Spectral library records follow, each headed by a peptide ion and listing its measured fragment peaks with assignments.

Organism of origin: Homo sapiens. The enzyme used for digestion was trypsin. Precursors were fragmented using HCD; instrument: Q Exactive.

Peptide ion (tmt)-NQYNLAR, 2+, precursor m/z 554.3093
	120.081 7
	136.076 23 imm(Y)
	158.092 15 y1-17
	159.091 25
	175.119 80 y1
	188.160 10
	230.170 100 tag ion
	248.181 32
	272.171 17
	276.658 12
	290.146 22
	312.195 15
	313.244 7
	344.213 9 b1
	359.213 11
	367.229 11
	376.276 41
	409.231 24
	430.286 10
	472.271 27 b2
	522.779 26
	531.255 48
	552.310 8
	560.774 10
	561.357 10
	565.768 13
	574.772 32
	581.278 12
	607.340 8 a3
	610.308 17
	635.334 14 b3
	734.411 8
	749.377 45 b4
	755.412 14
	767.358 9
	862.461 16 b5
	878.450 9
	949.484 11
	950.482 29
	953.489 29
How sure: very strong, 98%

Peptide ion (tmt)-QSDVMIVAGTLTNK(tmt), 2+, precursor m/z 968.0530
	138.055 19
	168.066 4
	173.150 4
	175.119 6
	176.160 4
	186.153 3
	204.087 8
	230.171 96 tag ion
	248.181 16
	330.234 14 a1
	358.229 28 b1
	376.276 39 y1
	445.261 8 b2
	490.320 22 y2
	560.288 100 b3
	587.828 8
	591.367 25 y3
	659.356 40 b4
	678.879 11
	687.885 7
	704.451 15 y4
	744.426 4
	762.404 9 a5
	790.397 73 b5
	805.499 8 y5
	862.519 28 y6
	903.483 45 b6
	931.562 3
	933.557 33 y7
	959.550 9
	1002.552 26 b7
	1032.626 26 y8
	1073.588 11 b8
	1130.602 6 b9
	1145.708 14 y9
	1213.642 4 b10-18
	1276.750 11 y10
	1375.814 11 y11
	1577.877 12 y13
	1777.969 12
How sure: very strong, 99%

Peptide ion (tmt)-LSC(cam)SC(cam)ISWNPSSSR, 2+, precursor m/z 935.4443
	138.055 100
	168.065 27
	175.119 22 y1
	186.076 13
	204.087 29
	230.170 67 tag ion
	315.259 18 a1
	343.254 18 b1
	430.286 14 b2
	516.241 14 y5-17
	533.268 18 y5
	562.322 6 a3
	594.306 5
	595.293 6
	630.283 4 y6-17
	647.308 5 y6
	677.348 4 b4
	809.385 17 a5
	819.371 4 b5-18
	837.379 20 b5
	920.423 20 y8
	926.433 19 parent-18^2
	950.466 13 b6
	1019.488 6 b7-18
	1033.515 7
	1037.497 14 b7
	1050.424 4
	1082.576 4
	1085.507 12
	1193.535 6 y10
	1280.561 6 y11
	1337.615 16 b9
	1440.601 5 y12
	1527.631 29 y13
	1640.726 5
	1694.734 7
	1711.752 18
	1712.766 24
	1715.750 27
	1748.882 5
How sure: very strong, 99%

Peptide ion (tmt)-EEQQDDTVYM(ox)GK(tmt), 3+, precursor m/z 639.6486
	136.076 42 imm(Y)
	175.119 5
	188.160 4
	199.071 5 internal-DT-18
	217.081 4 internal-DT
	230.081 22
	230.170 53 tag ion
	240.098 4
	248.180 21
	258.670 15
	308.660 4
	314.098 4
	340.202 15
	359.213 17 b1
	376.276 27 y1
	433.297 100 y2
	488.256 34 b2
	489.311 9
	505.281 9
	516.334 48 y3-64
	538.239 9
	580.333 32 y3
	588.316 5 a3
	616.314 36 b3
	633.339 5
	679.397 65 y4-64
	743.396 25 y4
	744.371 19 b4
	778.464 5 y5-64
	859.402 21 b5
	974.425 42 b6
	1031.452 10
	1047.477 4 a7
	1057.462 34 b7-18
	1075.473 23 b7
	1119.672 4
	1120.557 3
	1122.688 9
	1174.539 5 b8
	1847.894 4
How sure: very strong, 99%